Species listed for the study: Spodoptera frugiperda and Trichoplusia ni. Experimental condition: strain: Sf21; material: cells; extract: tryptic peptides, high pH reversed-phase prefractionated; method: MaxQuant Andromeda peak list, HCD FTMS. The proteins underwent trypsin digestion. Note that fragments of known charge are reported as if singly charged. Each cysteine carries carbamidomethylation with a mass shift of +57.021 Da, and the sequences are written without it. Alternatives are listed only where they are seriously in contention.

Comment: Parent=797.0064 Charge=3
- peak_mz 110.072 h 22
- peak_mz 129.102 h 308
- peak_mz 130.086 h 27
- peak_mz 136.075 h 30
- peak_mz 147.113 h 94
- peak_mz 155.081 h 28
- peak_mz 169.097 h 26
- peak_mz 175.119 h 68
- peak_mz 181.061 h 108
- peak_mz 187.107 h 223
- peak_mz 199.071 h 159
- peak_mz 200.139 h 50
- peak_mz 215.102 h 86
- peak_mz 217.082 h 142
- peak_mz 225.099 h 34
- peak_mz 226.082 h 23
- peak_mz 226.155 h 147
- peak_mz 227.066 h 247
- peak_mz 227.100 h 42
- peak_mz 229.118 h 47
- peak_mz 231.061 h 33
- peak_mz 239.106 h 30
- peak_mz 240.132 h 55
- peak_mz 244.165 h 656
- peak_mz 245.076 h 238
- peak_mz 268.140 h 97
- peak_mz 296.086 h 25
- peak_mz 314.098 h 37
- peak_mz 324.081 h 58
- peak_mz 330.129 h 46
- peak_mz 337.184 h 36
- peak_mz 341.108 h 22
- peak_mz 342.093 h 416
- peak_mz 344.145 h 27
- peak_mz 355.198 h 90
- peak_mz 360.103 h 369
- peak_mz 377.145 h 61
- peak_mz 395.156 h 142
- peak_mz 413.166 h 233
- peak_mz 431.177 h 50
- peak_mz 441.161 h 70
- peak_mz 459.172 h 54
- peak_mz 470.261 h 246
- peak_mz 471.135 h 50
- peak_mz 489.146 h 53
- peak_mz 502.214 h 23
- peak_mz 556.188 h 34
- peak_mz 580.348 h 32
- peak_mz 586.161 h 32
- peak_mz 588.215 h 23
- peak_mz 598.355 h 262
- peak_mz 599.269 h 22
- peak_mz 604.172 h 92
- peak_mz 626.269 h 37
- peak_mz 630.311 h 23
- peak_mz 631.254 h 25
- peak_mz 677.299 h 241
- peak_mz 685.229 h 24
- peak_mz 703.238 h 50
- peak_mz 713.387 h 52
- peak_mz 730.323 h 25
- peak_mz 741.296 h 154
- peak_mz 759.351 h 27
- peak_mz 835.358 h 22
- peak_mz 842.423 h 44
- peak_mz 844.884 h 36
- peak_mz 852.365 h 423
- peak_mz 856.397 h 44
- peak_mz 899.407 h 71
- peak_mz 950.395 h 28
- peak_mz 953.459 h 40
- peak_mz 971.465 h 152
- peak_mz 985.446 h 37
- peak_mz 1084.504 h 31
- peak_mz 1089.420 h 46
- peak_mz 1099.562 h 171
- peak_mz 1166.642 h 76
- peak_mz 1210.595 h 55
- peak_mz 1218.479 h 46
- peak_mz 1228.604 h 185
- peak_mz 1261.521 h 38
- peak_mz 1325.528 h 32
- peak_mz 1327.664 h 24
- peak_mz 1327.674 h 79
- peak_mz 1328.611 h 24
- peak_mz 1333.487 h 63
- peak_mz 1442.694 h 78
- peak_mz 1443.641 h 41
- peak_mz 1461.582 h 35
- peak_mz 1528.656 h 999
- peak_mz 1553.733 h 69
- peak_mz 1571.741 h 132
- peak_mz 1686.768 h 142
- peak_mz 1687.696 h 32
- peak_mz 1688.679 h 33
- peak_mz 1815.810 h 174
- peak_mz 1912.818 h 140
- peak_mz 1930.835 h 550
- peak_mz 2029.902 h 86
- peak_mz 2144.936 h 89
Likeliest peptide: EN[Deamidated]DVDEDEDVEKEEDKPEPK, probability 95%
Modifications: deamidation on N2
Precursor error: -0.1 ppm
Explained intensity: 60%
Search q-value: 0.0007
Neutral mass: 2387.997 Da
Stretches of unproven order: E1-N2
Fragment annotation: y2 = 244.165; y16 = 1930.835; b3-H2O = 342.093; b3 = 360.103; y1-H2O = 129.102; y5 = 598.355; b2-H2O = 227.066; y4 = 470.261; b2 = 245.076; y3++ = 187.107; y10 = 1228.604; y15 = 1815.810; y9 = 1099.562; y8 = 971.465; y2-H2O = 226.155; y14 = 1686.768; a2 = 217.082; y16-H2O = 1912.818; y13 = 1571.741; y1 = 147.113; y3-H2O = 355.198; y18 = 2144.936; int DV = 215.102; y17 = 2029.902; y11 = 1327.674; y12 = 1442.694; y15-H2O++ = 899.407; b4-H2O = 441.161; y13-H2O = 1553.733; y10-H2O = 1210.595; b4 = 459.172; int DEDE = 489.146; y6 = 713.387; b6 = 703.238; a4 = 431.177; int VE = 229.118; int N[Deamidated]DV = 330.129; y7 = 842.423; int PE = 227.100; y8-H2O = 953.459; b5-H2O = 556.188; int N[Deamidated]D = 231.061; y5-H2O = 580.348; int VDE = 344.145; y1-NH3 = 130.086; b6-H2O = 685.229; int KEED = 502.214